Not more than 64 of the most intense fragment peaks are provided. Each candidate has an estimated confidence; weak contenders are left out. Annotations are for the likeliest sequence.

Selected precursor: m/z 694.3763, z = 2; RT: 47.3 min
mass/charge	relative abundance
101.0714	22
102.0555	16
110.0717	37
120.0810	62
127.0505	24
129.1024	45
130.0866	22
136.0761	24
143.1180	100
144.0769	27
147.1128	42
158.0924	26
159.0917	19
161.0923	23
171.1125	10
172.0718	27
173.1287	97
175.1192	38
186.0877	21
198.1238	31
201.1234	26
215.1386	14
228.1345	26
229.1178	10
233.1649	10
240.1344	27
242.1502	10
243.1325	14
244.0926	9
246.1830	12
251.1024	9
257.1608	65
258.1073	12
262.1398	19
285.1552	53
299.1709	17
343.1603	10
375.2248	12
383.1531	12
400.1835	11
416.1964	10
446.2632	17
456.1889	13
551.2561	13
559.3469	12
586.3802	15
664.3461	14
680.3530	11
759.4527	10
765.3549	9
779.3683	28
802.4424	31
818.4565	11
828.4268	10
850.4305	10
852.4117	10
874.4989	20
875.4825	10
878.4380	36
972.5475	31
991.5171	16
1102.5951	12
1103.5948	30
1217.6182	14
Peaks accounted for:
ion	m/z
y1 +R	175.1192
y7	802.4424
y9 +GI	972.5475
y10 +M	1103.5948
b1 +[Carbamidomethyl]-L	171.1125
b2 +N	285.1552
b3 +M	416.1964
y1-NH3	158.0924
b4-NH3	456.1889
a1	143.1180
a2	257.1608
internal-LQG	299.1709
immonium Q	101.0714
Leading candidate: [Carbamidomethyl]-LNMGITDLQGLR
Match probability: 40%
Lower-ranked matches: something unlisted (prob. 60%)
Measured neutral mass: 1386.738 Da

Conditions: The proteins had been digested by trypsin. Data acquired on Q Exactive HF-X.